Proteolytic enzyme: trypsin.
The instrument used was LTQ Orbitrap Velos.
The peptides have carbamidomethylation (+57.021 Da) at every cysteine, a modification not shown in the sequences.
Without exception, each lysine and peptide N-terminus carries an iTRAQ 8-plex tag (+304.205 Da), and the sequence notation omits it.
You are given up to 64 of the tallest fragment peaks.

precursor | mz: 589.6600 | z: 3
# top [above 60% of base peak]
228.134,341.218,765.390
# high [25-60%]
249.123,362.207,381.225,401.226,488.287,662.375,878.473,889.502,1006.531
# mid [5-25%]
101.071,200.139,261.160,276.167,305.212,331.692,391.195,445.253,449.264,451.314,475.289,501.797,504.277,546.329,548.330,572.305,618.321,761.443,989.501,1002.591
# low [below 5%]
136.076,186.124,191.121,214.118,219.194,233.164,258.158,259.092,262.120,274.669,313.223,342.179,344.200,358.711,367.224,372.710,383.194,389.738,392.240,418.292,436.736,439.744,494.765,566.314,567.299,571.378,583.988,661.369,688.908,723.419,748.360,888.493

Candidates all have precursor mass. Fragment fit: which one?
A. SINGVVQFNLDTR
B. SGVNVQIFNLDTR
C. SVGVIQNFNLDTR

SGVNVQIFNLDTR, candidate B.

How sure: 0.99
Labelled peaks: 276.167 (y2), 391.195 (y3), 504.277 (y4), 618.321 (y5), 765.390 (y6), 383.194 (y6++), 878.473 (y7), 439.744 (y7++), 1006.531 (y8), 392.240 (b1), 449.264 (b2), 548.330 (b3), 662.375 (b4), 761.443 (b5), 889.502 (b6), 1002.591 (b7), 258.158 (y2-H2O), 748.360 (y6-NH3), 989.501 (y8-NH3), 494.765 (y8-H2O++), 583.988 (prec-NH3+++), 341.218 (internal-VQI), 342.179 (internal-NVQ), 488.287 (internal-VQIF), 101.071 (imm(Q)), 305.212 (tag ion)